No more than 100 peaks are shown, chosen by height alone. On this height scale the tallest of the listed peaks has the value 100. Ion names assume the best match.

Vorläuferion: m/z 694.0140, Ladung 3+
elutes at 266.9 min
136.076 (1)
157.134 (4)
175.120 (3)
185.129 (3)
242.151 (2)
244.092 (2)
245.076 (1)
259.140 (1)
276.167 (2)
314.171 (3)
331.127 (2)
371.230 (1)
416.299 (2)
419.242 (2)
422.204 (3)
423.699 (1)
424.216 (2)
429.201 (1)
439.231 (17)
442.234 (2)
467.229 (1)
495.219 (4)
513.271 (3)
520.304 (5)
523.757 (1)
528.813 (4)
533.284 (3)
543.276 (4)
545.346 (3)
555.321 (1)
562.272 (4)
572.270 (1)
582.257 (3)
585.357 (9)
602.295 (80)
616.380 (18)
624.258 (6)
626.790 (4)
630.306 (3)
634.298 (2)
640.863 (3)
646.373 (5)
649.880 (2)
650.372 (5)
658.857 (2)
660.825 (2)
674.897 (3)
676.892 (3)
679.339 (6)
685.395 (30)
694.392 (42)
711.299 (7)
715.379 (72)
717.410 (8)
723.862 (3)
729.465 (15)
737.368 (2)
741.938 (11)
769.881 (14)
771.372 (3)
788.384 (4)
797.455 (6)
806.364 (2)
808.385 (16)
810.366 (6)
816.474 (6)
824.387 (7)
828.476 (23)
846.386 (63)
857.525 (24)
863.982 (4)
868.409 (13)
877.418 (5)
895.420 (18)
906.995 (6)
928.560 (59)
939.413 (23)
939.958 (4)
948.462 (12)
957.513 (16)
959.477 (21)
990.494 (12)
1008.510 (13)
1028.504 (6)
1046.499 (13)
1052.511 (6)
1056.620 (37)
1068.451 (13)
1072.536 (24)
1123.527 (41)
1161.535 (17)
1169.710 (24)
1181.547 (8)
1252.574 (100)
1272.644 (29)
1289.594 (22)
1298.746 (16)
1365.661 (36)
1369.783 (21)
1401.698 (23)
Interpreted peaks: imm Y (136.076), a_2 (157.134), y_1 (175.120), b_2 (185.129), internal ED (245.076), y_2-NH3 (259.140), y_2 (276.167), b_3 (314.171), y_3-NH3 (422.204), b_4 (429.201), y_3 (439.231), internal IHES (467.229), internal EDIH (495.219), b_10^2 (562.272), y_4 (602.295), b_11^2 (626.790), b_6 (679.339), y_5 (715.379), y_12^2 (769.881), b_7 (808.385), y_6 (828.476), b_8-H2O (877.418), b_8 (895.420), y_15-NH3^2 (939.958), y_15^2 (948.462), y_7 (957.513), b_9-H2O (990.494), b_9 (1008.510), y_8 (1072.536), b_10 (1123.527), b_11 (1252.574), y_10 (1272.644), b_12 (1365.661), y_11 (1401.698)
Top hit: ALEDIHESIDELLYYTR (99%)
Error: +2.0 ppm
Intensity explained: 48%
Protein match: Oligoribonuclease, putative (BN1205_094140, B6KA74)
Taxon: Toxoplasma gondii
Precursor neutral mass: 2079.020 Da

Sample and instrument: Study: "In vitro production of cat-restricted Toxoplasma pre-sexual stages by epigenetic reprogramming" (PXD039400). The study covers Homo sapiens and Toxoplasma gondii RH. Experimental condition: strain: RH AP2XII-1 mAID / AP2XI-2 mAID; material: infected human foreskin fibroblast cells; genotype: AP2XII-1 and AP2XI-2 conditional double knockdown (auxin-inducible degron); treatment: indole-3-acetic acid (AP2 depletion); time: 48 h; medium: DMEM with 10% fetal bovine serum. The enzyme used for digestion was trypsin. Measurements were performed with Q Exactive HF as the instrument.